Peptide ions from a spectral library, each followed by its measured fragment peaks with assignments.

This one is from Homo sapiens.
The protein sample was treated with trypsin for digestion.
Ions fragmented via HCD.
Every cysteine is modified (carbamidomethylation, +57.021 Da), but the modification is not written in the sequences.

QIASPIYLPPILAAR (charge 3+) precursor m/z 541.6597
mz[773.421] = 11 <b7>
mz[756.404] = 4
mz[755.412] = 11 <b7-H2O>
mz[737.467] = 100 <y7>
mz[720.438] = 4 <y7-NH3>
mz[660.337] = 3
mz[640.414] = 83 <y6>
mz[610.359] = 21 <b6>
mz[593.337] = 12
mz[592.347] = 11 <b6-H2O>
mz[543.360] = 17 <y5>
mz[492.318] = 2 <PPILA internal>
mz[430.278] = 28 <y4>
mz[421.279] = 5 <LPPI internal>
mz[394.871] = 2
mz[383.192] = 3 <b4-NH3>
mz[382.210] = 5 <b4-H2O>
mz[374.208] = 11 <PIY internal>
mz[369.238] = 81 <y7++>
mz[320.711] = 37 <y6++>
mz[317.193] = 4 <y3>
mz[308.199] = 4 <LPP internal>
mz[292.127] = 2
mz[290.640] = 2
mz[284.010] = 4
mz[277.153] = 2 <IY internal>
mz[249.160] = 4 <IY-CO internal>
mz[242.151] = 2 <b2>
mz[227.175] = 2 <IL internal>
mz[214.155] = 4 <a2>
mz[212.800] = 2
mz[211.144] = 19 <PI internal>
mz[197.128] = 4
mz[183.150] = 28 <PI-CO internal>
mz[175.120] = 9 <y1>
mz[143.957] = 2
mz[136.076] = 53 <immonium Y>
mz[126.056] = 2
mz[125.734] = 1
Match confidence: confident

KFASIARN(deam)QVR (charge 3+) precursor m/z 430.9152
mz[960.522] = 8
mz[927.507] = 9 <y8-NH3>
mz[889.468] = 4
mz[884.504] = 5
mz[841.472] = 7
mz[761.398] = 13
mz[742.392] = 5
mz[727.389] = 20 <y6-NH3>
mz[684.379] = 5
mz[675.339] = 6
mz[656.353] = 6 <y5-NH3>
mz[650.293] = 4
mz[647.340] = 22
mz[633.345] = 7
mz[614.329] = 4
mz[613.262] = 6
mz[587.318] = 9
mz[586.814] = 6
mz[581.823] = 100 <y10++>
mz[573.314] = 6 <y10-NH3++>
mz[572.817] = 4 <y10-H2O++>
mz[517.269] = 8
mz[508.288] = 54 <y9++>
mz[472.769] = 9 <y8++>
mz[448.236] = 5
mz[425.576] = 4
mz[402.249] = 26 <y3>
mz[361.028] = 67
mz[360.030] = 27
mz[359.030] = 16
mz[344.016] = 5
mz[343.018] = 18
mz[342.020] = 8
mz[341.021] = 6
mz[320.921] = 10
mz[318.179] = 5
mz[307.135] = 6
mz[306.145] = 6 <FAS internal>
mz[303.215] = 6
mz[301.152] = 4
mz[288.136] = 4 <FAS-H2O internal>
mz[254.151] = 4
mz[231.150] = 9
mz[219.114] = 8
mz[213.161] = 6
mz[210.951] = 15
mz[208.954] = 31
mz[204.136] = 11
mz[201.124] = 6
mz[199.182] = 6
mz[191.119] = 14
mz[186.125] = 5
mz[185.166] = 28
mz[185.130] = 4
mz[175.120] = 41 <y1>
mz[173.129] = 9
mz[158.093] = 8 <y1-NH3>
mz[157.134] = 10
mz[149.046] = 9
mz[147.113] = 6
mz[136.076] = 5
mz[129.103] = 54
mz[120.082] = 26 <immonium F>
mz[110.072] = 8
Match confidence: probable
Alternatives: KFASIARNQ(deam)VR - unlikely

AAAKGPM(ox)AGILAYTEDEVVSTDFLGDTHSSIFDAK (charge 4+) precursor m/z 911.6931
mz[1740.811] = 29 <y16>
mz[1552.719] = 12 <y14>
mz[1437.703] = 17 <y13>
mz[1324.617] = 12
mz[1290.633] = 27 <y12>
mz[1289.083] = 18
mz[1231.643] = 14 <b13>
mz[1207.058] = 19 <y22++>
mz[1177.547] = 71 <y11>
mz[1156.529] = 12 <y21++>
mz[1120.524] = 13 <y10>
mz[1092.007] = 23 <y20++>
mz[1068.588] = 49 <b12>
mz[1034.501] = 15 <y19++>
mz[1005.491] = 32 <y9>
mz[997.549] = 33 <b11>
mz[969.976] = 22 <y18++>
mz[926.516] = 11
mz[920.441] = 64 <y17++>
mz[904.449] = 21 <y8>
mz[884.465] = 92 <b10>
mz[870.906] = 54 <y16++>
mz[855.481] = 15
mz[827.383] = 23 <y15++>
mz[820.467] = 14 <b10-CH4SO>
mz[776.863] = 11 <y14++>
mz[771.381] = 57 <b9>
mz[767.394] = 28 <y7>
mz[719.347] = 14 <y13++>
mz[714.362] = 16 <b8>
mz[680.368] = 18 <y6>
mz[671.357] = 14
mz[643.332] = 14
mz[589.275] = 11 <y11++>
mz[574.231] = 15
mz[558.270] = 11
mz[543.258] = 11
mz[534.797] = 23 <b12++>
mz[509.187] = 13 <YTED internal>
mz[499.278] = 48 <b11++>
mz[480.244] = 37 <y4>
mz[475.165] = 21 <TEDE internal>
mz[442.736] = 45 <b10++>
mz[428.738] = 49
mz[386.193] = 36 <b9++>
mz[374.118] = 18 <EDE internal>
mz[346.124] = 21 <TED internal>
mz[344.144] = 28 <DEV internal>
mz[333.177] = 21 <y3>
mz[304.114] = 14 <STD internal>
mz[265.117] = 14 <YT internal>
mz[247.107] = 12 <YT-H2O internal>
mz[245.076] = 31 <ED internal>
mz[235.107] = 11 <AY internal>
mz[231.097] = 15 <TE internal>
mz[218.150] = 83 <y2>
mz[214.118] = 13 <b3>
mz[200.139] = 23 <y2-H2O>
mz[147.113] = 27 <y1>
mz[143.081] = 24 <b2>
mz[136.076] = 100 <immonium Y>
mz[129.102] = 78 <y1-H2O>
mz[120.081] = 23 <immonium F>
mz[115.087] = 15 <a2>
Match confidence: confident

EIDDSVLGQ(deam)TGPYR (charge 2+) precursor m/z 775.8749
mz[1438.941] = 3
mz[1308.601] = 25 <y12>
mz[1194.580] = 7
mz[1125.924] = 4
mz[1078.551] = 16 <y10>
mz[1043.887] = 4
mz[1043.485] = 4
mz[991.519] = 20 <y9>
mz[911.522] = 5
mz[892.453] = 82 <y8>
mz[874.446] = 4 <y8-H2O>
mz[812.449] = 14
mz[808.458] = 5
mz[779.369] = 100 <y7>
mz[722.348] = 12 <y6>
mz[700.711] = 4
mz[695.378] = 4
mz[675.547] = 4
mz[659.289] = 7 <b6>
mz[654.842] = 19
mz[652.844] = 4
mz[641.278] = 6 <b6-H2O>
mz[623.271] = 6
mz[602.828] = 3
mz[598.319] = 5
mz[593.304] = 25 <y5>
mz[561.299] = 3
mz[560.220] = 5 <b5>
mz[542.210] = 16 <b5-H2O>
mz[528.558] = 3
mz[528.194] = 10
mz[524.199] = 14
mz[492.257] = 14 <y4>
mz[473.187] = 3 <b4>
mz[455.178] = 11 <b4-H2O>
mz[435.235] = 4 <y3>
mz[404.827] = 4
mz[399.151] = 6
mz[398.168] = 5
mz[388.851] = 3
mz[371.230] = 5
mz[367.652] = 3
mz[345.298] = 3
mz[340.150] = 4 <b3-H2O>
mz[312.156] = 4
mz[300.083] = 7
mz[297.107] = 4
mz[286.103] = 3
mz[284.125] = 4
mz[282.182] = 5
mz[243.135] = 12 <b2>
mz[225.123] = 5 <b2-H2O>
mz[215.139] = 44 <a2>
mz[213.087] = 6
mz[206.322] = 4
mz[197.129] = 24
mz[187.107] = 4 <SV internal>
mz[175.119] = 6 <y1>
mz[151.582] = 4
mz[141.102] = 3
mz[136.076] = 16 <immonium Y>
mz[129.102] = 3
mz[120.081] = 6
mz[116.055] = 4
Match confidence: confident